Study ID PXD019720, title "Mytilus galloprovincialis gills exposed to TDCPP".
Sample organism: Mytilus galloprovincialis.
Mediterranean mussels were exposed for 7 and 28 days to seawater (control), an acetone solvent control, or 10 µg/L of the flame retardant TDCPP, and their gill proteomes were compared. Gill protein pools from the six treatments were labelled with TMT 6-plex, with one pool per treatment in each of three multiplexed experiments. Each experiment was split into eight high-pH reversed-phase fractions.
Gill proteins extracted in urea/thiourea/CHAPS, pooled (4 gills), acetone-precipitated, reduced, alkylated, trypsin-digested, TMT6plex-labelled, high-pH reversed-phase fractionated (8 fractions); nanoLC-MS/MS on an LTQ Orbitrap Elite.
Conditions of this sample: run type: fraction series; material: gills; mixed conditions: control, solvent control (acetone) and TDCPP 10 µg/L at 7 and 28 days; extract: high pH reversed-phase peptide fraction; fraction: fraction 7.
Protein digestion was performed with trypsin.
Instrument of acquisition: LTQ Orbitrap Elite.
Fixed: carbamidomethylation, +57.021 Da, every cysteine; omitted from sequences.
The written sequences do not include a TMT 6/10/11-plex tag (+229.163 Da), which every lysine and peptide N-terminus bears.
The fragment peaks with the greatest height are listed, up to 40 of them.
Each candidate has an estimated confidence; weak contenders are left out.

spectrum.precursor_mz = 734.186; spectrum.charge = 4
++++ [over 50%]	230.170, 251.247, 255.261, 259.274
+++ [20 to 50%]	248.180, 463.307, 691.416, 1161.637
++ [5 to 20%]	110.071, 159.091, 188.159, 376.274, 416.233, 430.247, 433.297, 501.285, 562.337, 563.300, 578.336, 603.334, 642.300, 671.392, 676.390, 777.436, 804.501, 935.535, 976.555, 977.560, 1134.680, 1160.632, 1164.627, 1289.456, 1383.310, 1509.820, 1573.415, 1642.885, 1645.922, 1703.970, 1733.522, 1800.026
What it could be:
1. ADFLTKPPSKPEMILDSK [0.99]
PTMs: only the fixed ones
Elemental formula: C123[13C]16H229N25[15N]4O36S
Theoretical neutral mass: 2932.7119 Da
Explained intensity: 37%
Bond coverage: 12 of 17
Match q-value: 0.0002
Protein: Uncharacterized protein (MGAL_10B023232, A0A8B6H5N1)
Protein positions: 112-129
Precursor neutral mass: 2932.715 Da
Residues the ladder does not order: A1-D2, P7-K10, P11-E12
Peak labels:
- intact tag, 230.170
- y1+, 376.274
- b2+, 416.233
- y2+, 463.307
- b3+, 563.300
- y3+, 578.336
- int SKPE, 671.392
- b4+, 676.390
- y4+, 691.416
- b5+, 777.436
- y5+, 804.501
- y6+, 935.535
- b6+, 1134.680
- y8+, 1161.637
- y12+, 1800.026